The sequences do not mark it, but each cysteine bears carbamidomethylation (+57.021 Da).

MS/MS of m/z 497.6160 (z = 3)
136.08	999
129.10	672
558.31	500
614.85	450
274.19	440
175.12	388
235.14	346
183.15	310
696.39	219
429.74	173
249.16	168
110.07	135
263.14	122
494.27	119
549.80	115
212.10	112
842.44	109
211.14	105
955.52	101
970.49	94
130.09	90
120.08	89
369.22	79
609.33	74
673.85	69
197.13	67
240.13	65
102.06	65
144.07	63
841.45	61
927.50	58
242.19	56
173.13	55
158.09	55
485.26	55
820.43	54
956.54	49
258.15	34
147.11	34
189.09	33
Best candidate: VYIKEGERLEVR
Probability correct: 0.99
Modifications: none; Elemental formula: C66H111N19O20; Theoretical neutral mass: 1489.8253 Da; Mass error: +0.6 ppm; Source protein: Cytoplasmic FMR1-interacting protein 2 (CYFIP2, Q96F07); Residues: 1059-1070; Taxon: Homo sapiens; Measured neutral mass: 1489.826 Da; Residues whose order the peaks leave open: G6-E10
Fragment annotation:
- y1 +R, 175.12
- y2 +V, 274.19
- y7++, 429.74
- y8++ +E, 494.27
- y9++ +K, 558.31
- y10++ +I, 614.85
- y11++ +Y, 696.39
- b2 +VY, 263.14
- b10++, 609.33
- y1-NH3, 158.09
- y7-NH3, 841.45
- y8-NH3, 970.49
- y8-H2O++, 485.26
- y9-NH3++, 549.80
- a2, 235.14
- internal KE-H2O, 240.13
- internal IK, 242.19
- internal KE, 258.15
- immonium E, 102.06
- immonium Y, 136.08

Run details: The sample originates from Homo sapiens. Conditions of this sample: material: peripheral blood mononuclear cells; treatment: inflammatory stimulation; extract: cytoplasmic protein fraction; method: Q Exactive, shotgun LC-MS/MS. Proteins were cut into peptides with trypsin. Acquired with HCD fragmentation.